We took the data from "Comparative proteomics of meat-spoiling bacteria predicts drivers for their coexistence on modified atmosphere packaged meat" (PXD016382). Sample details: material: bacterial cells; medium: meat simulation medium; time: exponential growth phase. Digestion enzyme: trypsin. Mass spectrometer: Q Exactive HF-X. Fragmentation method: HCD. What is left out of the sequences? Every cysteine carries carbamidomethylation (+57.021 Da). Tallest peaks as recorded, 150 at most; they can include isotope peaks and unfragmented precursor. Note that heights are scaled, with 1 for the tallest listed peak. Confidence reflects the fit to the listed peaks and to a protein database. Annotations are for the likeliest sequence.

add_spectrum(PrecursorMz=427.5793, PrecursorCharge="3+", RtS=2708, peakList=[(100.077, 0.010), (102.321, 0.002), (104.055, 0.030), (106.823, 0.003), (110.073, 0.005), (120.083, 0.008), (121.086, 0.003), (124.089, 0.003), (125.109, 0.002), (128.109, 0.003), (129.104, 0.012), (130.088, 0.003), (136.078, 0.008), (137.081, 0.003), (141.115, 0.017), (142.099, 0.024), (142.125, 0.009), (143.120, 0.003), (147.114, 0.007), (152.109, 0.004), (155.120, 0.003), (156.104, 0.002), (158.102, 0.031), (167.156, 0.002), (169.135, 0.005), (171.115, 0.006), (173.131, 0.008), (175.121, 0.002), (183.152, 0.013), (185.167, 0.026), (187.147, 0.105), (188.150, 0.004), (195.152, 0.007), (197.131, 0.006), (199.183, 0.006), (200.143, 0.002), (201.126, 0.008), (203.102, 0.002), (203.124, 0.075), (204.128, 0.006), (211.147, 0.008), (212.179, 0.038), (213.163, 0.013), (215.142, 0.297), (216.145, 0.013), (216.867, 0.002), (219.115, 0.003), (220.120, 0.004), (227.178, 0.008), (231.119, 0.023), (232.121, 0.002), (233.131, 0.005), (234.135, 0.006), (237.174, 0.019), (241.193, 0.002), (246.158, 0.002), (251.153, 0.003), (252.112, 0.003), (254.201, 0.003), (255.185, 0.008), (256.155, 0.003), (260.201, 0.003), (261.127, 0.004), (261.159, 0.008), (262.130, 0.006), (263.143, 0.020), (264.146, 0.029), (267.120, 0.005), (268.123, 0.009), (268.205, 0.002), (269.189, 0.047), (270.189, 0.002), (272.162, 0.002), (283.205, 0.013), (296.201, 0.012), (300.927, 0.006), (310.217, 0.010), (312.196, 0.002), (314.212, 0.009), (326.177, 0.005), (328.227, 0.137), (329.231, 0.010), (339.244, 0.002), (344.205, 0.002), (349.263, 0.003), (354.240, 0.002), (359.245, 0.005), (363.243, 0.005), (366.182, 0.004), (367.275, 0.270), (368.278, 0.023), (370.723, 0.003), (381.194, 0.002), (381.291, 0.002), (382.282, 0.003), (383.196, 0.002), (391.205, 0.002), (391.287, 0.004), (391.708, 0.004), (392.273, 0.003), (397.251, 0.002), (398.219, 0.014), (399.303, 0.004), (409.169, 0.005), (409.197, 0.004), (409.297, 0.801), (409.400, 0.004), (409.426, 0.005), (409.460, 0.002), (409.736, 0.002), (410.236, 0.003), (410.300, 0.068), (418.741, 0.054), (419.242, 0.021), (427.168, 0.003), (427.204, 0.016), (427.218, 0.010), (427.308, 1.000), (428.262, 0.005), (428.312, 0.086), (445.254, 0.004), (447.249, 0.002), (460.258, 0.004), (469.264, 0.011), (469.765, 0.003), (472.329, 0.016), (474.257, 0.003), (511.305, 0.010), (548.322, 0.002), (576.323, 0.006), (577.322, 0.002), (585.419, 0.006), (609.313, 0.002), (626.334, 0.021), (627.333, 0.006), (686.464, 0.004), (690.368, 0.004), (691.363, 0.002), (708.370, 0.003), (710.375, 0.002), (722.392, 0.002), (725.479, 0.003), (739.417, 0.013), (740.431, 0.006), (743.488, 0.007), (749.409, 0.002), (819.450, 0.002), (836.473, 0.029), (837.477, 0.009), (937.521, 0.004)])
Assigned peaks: y1 at 147.114, y2 at 261.159, y3 at 398.219, y4 at 511.305, y4 2+ at 256.155, y5 at 626.334, y6 at 739.417, y7 at 836.473, y7 2+ at 418.741, y8 at 937.521, y8 2+ at 469.264, b2 at 231.119, b3 at 344.205, b4 at 445.254, y1-H2O at 129.104, y1-NH3 at 130.088, y3-NH3 at 381.194, y5-NH3 at 609.313, y6-NH3 at 722.392, y7-NH3 at 819.450, y8-H2O 2+ at 460.258, a2 at 203.124, Imm-M at 104.055, Imm-H at 110.073, a2 iso1 at 204.128, b2 iso1 at 232.121, y7 2+ iso1 at 419.242, y8 2+ iso1 at 469.765, y5 iso1 at 627.333, y7 iso1 at 837.477
Possible identities:
  MVLTPLDIHNK - fairly high
PTMs: none
Formula: C57H97N15O16S
Calculated mass: 1279.6958 Da
Intensity explained: 10%
Measured neutral mass: 1279.716 Da